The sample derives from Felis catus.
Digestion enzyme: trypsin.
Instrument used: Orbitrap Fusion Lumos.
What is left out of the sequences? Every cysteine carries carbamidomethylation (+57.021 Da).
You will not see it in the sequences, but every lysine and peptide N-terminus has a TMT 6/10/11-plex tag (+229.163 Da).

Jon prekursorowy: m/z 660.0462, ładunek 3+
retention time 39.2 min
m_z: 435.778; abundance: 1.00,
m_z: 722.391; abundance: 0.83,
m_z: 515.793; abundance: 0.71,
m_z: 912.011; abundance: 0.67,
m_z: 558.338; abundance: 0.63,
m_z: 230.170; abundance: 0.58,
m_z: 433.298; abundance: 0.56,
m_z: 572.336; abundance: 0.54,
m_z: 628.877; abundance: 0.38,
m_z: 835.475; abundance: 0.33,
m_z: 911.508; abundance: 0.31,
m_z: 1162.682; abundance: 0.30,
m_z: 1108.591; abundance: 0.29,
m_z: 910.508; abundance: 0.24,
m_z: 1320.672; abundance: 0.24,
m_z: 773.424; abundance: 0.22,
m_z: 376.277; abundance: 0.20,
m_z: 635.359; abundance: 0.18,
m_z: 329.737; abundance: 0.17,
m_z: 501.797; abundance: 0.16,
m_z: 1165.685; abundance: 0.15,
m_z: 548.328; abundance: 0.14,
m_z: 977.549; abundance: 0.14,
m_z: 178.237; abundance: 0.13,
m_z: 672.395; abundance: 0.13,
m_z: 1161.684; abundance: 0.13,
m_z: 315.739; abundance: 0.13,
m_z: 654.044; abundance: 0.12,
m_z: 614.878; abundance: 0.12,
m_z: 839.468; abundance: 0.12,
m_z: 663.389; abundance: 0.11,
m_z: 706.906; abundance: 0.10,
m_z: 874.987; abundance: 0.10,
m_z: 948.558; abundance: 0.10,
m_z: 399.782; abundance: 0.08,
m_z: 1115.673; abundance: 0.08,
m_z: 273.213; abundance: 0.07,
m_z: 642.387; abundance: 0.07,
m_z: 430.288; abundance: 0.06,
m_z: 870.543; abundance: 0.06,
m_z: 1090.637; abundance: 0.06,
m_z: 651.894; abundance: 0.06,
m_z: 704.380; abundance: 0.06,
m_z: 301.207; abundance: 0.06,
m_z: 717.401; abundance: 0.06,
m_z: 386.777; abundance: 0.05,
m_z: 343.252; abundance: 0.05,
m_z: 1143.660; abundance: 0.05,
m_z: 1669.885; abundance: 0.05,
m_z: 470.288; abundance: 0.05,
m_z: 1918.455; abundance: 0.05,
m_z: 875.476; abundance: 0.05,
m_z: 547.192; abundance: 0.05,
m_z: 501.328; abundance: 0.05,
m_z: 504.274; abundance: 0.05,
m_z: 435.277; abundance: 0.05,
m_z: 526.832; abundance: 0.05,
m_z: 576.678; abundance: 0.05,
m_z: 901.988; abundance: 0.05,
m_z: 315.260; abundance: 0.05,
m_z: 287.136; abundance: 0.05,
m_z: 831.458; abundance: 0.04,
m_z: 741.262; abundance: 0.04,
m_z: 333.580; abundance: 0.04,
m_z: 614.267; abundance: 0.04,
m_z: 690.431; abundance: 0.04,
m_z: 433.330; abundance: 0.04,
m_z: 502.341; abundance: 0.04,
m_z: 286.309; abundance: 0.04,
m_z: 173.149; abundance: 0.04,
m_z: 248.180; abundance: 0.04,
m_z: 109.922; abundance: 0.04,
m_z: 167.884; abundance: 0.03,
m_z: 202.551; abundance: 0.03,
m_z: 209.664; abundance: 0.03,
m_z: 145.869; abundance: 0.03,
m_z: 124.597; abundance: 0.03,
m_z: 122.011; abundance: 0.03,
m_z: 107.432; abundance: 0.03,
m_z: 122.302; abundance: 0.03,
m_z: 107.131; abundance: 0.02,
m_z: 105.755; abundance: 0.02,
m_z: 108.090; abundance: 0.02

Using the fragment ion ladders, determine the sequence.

The precursor's neutral mass is 1977.117 Da, given m/z 660.0462 and charge 3+.

Take water plus a proton (19.018) as the start and read the y series from the C-terminus:
y1 376.277: +357.259 = K(+229.16)
y2 433.298: +57.021 = G
y3 548.328: +115.030 = D
y4 635.359: +87.031 = S
y5 722.391: +87.032 = S
y6 835.475: +113.084 = L/I
y7 948.558: +113.083 = L/I
y8 1108.591: +160.033 = C(+57.02)
y10 1320.672: +212.081 = a gap that fits D + P (order open)
From the last y ion up to MH+: 657.45 = a gap that fits A + K(+229.16), after taking off the terminal +229.16 (order open)

The b ladder begins at 1.007 (a proton) and is read from the N-terminus:
b1 301.207: +300.200 = A with the terminal +229.16
b? 870.543: +569.336 = a stretch that the mass alone does not identify
b? 1143.660: +273.117 = a gap that fits C(+57.02) + L/I, or S + W (order open)

The complement of y 1320.672 lies 357.25 from b 301.207: K(+229.16)

These singly charged ions give only part of the sequence: AK{212.081}CLLSSDGK. I and L are not distinguished.

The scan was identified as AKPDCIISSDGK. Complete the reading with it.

212.081 = PD (calculated 212.080)
The peptide's calculated mass is 1977.117 Da.

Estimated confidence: 99%
Fragment assignments:
y1	376.28
y2	433.30
y3	548.33
y4	635.36
y5	722.39
y6	835.48
y7	948.56
y8	1108.59
y10	1320.67
y11^2	839.47
b1	301.21
b2^2	329.74
b4	870.54
b4^2	435.78
b5^2	515.79
b6	1143.66
b6^2	572.34
b7^2	628.88
b8^2	672.40
b10^2	773.42
y5-H2O	704.38
b8-H2O^2	663.39
b9-H2O^2	706.91
a1	273.21
a6	1115.67
p-H2O^3	654.04
tag ion	230.17